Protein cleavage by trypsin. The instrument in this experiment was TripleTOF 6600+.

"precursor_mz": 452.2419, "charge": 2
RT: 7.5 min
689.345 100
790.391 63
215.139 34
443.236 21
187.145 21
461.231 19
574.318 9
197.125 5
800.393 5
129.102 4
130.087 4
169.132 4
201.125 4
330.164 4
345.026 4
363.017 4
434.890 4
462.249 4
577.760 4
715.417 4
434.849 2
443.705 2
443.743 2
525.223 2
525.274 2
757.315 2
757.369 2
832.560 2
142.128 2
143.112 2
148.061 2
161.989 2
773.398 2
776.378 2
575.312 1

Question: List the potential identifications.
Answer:
- LTDLGQEK (prob. 0.99)

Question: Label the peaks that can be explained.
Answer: 129.10 y1-H2O; 130.09 y1-NH3; 187.15 a2; 197.13 b2-H2O; 215.14 b2; 330.16 b3; 443.24 precursor-H2O++; 461.23 y4; 574.32 y5; 689.35 y6; 757.37 b7; 790.39 y7

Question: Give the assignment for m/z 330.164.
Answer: m/z: 330.164 | Ion: b3 | Description: the first 3 residues (LTD), charge 1+

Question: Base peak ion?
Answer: Peak at m/z 689.345, assigned y6: the last 6 residues (DLGQEK), charge 1+.